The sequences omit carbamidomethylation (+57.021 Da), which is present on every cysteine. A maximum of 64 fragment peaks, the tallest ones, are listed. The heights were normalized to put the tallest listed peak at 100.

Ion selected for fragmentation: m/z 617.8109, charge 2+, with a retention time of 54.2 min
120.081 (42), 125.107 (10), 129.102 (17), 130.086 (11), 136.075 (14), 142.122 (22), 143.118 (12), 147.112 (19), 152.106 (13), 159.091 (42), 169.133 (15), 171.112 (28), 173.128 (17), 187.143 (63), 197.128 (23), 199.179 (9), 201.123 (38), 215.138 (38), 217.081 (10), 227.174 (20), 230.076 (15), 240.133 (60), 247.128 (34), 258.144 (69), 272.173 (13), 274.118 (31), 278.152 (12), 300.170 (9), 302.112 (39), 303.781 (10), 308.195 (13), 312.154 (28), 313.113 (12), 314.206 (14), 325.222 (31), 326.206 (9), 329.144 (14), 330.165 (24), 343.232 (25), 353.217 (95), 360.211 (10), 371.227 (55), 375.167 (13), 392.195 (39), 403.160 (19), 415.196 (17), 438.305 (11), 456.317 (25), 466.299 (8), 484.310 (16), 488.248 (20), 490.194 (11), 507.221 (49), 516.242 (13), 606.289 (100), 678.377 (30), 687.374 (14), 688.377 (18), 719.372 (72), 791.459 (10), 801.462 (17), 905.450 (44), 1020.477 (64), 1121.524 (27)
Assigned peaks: y1 +K 147.11, y2 +M 278.15, y3 +N 392.20, y4 +D 507.22, y5 +V 606.29, y6 +I 719.37, y7 +W 905.45, y8 +D 1020.48, y9 +T 1121.52, b2 +LT 215.14, b3 +D 330.17, b4 +W 516.24, y1-H2O 129.10, y1-NH3 130.09, y3-NH3 375.17, y4-NH3 490.19, b2-H2O 197.13, b3-H2O 312.15, a2 187.14, a4 488.25, internal-TD 217.08, internal-DN 230.08, internal-WI-CO 272.17, internal-DW-CO 274.12, internal-WI 300.17, internal-DW 302.11, internal-VDN 329.14, internal-TDW 403.16, internal-DWI 415.20, Imm-W 159.09
Leading candidate: LTDWIVDNMK, 99%
Theoretical neutral mass: 1233.6064 Da
Error: +0.7 ppm
Protein: Reticulocalbin-3 (LOC116295890, A0A6P8HTJ0)
Residues: 97-106
Neutral mass: 1233.607 Da

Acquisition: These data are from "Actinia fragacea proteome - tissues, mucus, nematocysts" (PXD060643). Sample source (organism): Actinia fragacea. Sample details: extract: SDT buffer protein extract, trypsin digest. Digestion was done with trypsin. The fragmentation method was HCD, and the measurements were made on Q Exactive HF.